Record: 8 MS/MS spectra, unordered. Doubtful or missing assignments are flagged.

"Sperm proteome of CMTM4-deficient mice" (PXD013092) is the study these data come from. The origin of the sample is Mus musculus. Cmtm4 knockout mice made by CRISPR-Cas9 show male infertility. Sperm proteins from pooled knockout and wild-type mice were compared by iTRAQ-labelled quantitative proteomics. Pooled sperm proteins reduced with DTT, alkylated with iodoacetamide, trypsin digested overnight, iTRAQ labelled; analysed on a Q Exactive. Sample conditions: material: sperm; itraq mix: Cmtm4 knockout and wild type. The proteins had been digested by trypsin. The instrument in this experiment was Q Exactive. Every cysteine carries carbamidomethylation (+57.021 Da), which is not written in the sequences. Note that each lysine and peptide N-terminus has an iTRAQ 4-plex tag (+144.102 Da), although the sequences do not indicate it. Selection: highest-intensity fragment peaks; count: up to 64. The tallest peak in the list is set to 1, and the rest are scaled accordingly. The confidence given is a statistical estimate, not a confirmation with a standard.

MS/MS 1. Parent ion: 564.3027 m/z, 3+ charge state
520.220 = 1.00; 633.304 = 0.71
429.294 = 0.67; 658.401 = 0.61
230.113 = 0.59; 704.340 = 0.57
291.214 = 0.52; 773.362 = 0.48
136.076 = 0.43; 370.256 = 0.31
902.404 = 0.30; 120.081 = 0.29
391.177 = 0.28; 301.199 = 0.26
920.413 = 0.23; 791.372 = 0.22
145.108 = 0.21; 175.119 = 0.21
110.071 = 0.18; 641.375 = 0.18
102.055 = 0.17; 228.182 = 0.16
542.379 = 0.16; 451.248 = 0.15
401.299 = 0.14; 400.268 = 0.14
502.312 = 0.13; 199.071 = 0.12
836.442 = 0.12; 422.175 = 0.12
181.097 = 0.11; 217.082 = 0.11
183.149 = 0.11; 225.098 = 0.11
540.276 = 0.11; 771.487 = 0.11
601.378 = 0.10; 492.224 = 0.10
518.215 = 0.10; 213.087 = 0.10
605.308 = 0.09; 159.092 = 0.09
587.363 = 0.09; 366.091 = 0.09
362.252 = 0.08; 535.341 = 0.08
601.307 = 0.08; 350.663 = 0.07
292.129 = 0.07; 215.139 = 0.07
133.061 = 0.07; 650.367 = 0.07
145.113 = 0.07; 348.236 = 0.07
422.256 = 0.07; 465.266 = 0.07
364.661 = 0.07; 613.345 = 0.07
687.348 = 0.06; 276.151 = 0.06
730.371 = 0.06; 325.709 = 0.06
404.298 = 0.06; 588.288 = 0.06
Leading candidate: no reliable match

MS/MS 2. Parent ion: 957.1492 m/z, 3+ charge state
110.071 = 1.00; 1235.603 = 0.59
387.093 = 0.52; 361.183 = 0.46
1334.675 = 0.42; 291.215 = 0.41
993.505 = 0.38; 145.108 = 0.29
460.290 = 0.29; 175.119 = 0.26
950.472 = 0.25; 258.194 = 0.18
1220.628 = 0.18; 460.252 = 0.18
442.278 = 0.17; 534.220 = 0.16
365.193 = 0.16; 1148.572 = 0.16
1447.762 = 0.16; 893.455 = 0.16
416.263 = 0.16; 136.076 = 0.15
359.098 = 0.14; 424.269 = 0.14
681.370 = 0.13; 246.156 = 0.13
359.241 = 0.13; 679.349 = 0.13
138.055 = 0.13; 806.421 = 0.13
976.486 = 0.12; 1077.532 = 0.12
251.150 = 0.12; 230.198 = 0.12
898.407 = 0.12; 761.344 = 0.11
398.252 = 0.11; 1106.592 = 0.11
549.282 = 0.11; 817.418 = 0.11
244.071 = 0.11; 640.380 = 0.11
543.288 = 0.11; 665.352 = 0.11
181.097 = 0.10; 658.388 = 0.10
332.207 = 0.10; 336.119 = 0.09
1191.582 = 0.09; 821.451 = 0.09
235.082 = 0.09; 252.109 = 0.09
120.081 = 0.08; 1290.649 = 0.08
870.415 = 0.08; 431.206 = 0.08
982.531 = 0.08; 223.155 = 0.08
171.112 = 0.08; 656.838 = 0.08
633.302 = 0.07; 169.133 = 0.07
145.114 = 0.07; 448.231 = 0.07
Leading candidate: no peptide assigned

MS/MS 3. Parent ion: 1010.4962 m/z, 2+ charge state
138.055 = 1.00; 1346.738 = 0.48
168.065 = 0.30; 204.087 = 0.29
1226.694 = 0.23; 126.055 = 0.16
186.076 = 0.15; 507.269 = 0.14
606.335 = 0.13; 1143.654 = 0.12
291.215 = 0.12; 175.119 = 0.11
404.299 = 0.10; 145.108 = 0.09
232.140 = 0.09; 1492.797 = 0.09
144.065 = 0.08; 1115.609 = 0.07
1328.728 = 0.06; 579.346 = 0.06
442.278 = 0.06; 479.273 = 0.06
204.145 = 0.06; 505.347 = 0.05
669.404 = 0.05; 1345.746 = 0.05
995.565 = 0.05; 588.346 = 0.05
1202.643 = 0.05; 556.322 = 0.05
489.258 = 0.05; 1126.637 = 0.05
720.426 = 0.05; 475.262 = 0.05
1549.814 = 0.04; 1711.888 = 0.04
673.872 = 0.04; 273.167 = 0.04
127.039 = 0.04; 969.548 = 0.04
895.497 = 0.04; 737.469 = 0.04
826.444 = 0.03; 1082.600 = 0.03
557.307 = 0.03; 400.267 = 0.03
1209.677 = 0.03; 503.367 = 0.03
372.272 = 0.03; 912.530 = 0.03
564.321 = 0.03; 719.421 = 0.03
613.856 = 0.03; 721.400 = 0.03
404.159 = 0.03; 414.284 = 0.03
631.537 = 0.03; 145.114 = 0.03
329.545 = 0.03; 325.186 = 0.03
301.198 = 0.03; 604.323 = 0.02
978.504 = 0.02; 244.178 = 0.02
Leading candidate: none found

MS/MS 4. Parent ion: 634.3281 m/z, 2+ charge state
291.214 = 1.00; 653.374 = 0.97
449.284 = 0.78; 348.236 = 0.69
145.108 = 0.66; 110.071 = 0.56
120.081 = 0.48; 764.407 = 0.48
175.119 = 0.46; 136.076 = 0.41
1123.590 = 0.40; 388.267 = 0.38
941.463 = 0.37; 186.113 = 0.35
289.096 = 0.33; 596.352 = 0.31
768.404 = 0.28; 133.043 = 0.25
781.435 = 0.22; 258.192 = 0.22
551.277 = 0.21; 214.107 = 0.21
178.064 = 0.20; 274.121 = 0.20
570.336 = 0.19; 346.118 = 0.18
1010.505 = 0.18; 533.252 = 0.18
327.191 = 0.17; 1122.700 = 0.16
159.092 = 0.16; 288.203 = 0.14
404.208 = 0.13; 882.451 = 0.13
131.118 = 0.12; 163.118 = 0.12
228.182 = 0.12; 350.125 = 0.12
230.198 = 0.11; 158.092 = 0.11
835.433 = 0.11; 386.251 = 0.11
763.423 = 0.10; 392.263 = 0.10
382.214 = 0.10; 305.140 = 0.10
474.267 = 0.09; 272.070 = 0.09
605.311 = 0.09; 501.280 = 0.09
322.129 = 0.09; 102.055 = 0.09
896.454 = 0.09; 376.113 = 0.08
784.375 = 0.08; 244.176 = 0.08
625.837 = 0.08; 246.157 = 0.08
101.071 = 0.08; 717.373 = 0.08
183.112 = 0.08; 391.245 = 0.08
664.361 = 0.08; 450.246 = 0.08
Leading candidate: no reliable match

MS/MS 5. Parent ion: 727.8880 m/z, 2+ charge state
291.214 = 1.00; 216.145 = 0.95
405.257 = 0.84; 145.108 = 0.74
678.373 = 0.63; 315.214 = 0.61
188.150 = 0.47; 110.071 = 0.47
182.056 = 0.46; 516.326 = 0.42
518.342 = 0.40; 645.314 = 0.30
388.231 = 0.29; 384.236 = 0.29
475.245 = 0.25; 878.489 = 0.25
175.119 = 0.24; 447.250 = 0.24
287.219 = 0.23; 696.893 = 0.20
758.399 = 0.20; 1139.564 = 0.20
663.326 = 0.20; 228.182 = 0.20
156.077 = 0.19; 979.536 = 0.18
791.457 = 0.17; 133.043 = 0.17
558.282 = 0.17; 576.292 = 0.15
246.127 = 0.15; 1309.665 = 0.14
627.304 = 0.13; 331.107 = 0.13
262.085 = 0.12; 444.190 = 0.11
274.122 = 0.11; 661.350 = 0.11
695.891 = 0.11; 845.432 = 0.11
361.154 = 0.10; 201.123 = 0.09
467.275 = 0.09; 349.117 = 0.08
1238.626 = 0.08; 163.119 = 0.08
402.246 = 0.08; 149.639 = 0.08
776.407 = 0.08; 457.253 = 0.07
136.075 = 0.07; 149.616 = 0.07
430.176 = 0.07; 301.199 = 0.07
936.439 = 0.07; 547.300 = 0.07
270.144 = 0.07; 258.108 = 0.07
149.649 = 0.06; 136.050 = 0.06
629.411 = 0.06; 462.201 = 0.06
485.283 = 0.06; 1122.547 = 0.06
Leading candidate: no reliable match

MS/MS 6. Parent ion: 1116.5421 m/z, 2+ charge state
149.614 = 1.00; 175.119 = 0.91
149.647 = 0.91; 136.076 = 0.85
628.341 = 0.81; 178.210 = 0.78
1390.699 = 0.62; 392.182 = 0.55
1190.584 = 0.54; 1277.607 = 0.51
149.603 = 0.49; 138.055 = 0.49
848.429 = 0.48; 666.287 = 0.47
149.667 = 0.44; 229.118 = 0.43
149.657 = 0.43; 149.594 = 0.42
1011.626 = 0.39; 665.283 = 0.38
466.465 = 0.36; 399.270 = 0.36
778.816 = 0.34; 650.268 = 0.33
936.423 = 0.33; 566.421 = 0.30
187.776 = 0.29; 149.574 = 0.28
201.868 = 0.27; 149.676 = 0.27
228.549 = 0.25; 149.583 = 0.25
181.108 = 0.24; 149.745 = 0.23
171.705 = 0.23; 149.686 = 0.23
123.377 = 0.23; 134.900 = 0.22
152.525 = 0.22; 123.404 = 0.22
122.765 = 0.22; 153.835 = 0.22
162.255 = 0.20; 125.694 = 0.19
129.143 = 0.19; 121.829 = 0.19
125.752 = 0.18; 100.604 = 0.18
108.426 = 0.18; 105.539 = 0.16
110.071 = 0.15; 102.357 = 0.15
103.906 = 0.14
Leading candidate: unidentified

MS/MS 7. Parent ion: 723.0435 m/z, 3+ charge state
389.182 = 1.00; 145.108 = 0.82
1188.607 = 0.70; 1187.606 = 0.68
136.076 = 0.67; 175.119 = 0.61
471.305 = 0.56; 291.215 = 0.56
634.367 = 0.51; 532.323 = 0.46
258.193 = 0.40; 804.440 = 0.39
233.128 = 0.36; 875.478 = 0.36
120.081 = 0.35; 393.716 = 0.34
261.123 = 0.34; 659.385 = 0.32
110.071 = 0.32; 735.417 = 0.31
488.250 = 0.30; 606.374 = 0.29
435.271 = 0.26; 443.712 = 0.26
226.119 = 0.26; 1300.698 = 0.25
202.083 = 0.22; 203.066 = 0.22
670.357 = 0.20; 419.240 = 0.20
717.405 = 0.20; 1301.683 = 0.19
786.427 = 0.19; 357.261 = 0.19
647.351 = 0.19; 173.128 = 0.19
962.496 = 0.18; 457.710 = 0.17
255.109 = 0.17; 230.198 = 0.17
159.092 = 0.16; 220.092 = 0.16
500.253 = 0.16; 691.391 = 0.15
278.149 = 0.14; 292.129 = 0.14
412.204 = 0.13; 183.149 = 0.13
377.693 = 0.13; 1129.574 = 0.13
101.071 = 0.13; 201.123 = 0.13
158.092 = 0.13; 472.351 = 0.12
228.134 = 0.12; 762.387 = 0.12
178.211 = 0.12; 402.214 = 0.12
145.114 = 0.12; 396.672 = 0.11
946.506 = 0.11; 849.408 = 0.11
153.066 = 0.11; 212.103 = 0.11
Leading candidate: none found

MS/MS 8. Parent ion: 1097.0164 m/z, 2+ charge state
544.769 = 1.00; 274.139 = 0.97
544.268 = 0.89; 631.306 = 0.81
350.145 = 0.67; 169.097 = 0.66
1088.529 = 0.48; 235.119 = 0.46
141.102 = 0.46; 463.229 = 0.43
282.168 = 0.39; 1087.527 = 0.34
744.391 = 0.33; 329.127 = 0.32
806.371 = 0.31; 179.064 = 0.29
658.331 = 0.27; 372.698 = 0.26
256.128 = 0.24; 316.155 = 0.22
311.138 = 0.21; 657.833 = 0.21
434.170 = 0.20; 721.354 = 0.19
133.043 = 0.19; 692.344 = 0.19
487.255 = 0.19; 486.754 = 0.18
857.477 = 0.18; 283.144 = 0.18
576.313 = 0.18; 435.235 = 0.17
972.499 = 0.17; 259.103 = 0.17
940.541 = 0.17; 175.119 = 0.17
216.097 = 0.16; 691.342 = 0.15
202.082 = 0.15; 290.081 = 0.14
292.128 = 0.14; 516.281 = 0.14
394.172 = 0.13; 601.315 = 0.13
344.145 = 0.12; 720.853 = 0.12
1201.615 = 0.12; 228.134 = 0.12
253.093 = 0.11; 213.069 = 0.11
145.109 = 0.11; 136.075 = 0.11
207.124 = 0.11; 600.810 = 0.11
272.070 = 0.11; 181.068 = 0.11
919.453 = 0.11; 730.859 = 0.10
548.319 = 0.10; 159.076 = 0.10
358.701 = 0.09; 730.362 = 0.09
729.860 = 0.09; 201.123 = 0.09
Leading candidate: HPHDIIDDINSWCSGVPS
Probability: 80%
Alternatives: nothing close
Annotated peaks: imm(C(cam)) = 133.04 | tag ion = 145.11 | b1 = 282.17 | b3 = 516.28 | b9^2+ = 600.81 | b9^2+ M+1 = 601.32 | b4 = 631.31 | b10^2+ = 657.83 | b10^2+ M+1 = 658.33 | b11-H2O^2+ = 692.34 | b5 = 744.39 | b6 = 857.48 | b7 = 972.50 | b8 = 1087.53